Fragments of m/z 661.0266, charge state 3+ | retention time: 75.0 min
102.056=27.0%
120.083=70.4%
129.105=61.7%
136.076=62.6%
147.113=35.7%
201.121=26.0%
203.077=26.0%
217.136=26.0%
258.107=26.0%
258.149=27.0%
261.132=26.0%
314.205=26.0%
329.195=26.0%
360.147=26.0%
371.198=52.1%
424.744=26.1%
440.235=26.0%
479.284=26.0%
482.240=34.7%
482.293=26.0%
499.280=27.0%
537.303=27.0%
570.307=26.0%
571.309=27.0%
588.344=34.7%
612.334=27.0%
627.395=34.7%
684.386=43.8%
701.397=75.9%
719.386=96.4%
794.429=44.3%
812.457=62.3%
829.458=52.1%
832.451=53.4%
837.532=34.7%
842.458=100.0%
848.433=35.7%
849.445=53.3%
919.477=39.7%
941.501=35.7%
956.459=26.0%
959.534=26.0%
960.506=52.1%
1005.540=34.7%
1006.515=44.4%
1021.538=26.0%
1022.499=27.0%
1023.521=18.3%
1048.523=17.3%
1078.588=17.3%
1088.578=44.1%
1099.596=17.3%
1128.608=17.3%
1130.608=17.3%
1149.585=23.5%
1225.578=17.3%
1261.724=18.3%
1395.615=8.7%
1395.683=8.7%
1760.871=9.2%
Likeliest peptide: KQNYFLVGAGAIGC[Carbamidomethyl]ELLK
Conf.: 0.90
Molecular formula: C90H145N23O25S; Theoretical neutral mass: 1980.0503 Da; Intensity explained: 28%; Observed mass: 1980.058 Da; Order not fixed by the main ion series: K1-N3, Y4-L6, G8-A9, G13-L17
Explained peaks: 120.08 -> imm. F; 136.08 -> imm. Y; 147.11 -> y1; 371.20 -> b3; 719.39 -> y6; 794.43 -> b6; 832.45 -> y7; 960.51 -> y9; 1021.54 -> b9; 1078.59 -> b10; 1088.58 -> y11; 1149.59 -> b11

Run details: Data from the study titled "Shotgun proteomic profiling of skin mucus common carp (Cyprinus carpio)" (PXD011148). The sample was sourced from Cyprinus carpio. The study examines how common carp skin mucus proteins change after exposure to the ciliate parasite Ichthyophthirius multifiliis. Fish were exposed by cohabitation with naturally infected gourami, and their skin mucus was sampled at 1 and 9 days post-exposure, alongside non-exposed controls (3 fish per group). Conditions of this sample: material: skin mucus; treatment: non-exposed control; group: non-exposed control. Enzymatic digestion was performed using trypsin. Data were collected on TripleTOF 5600.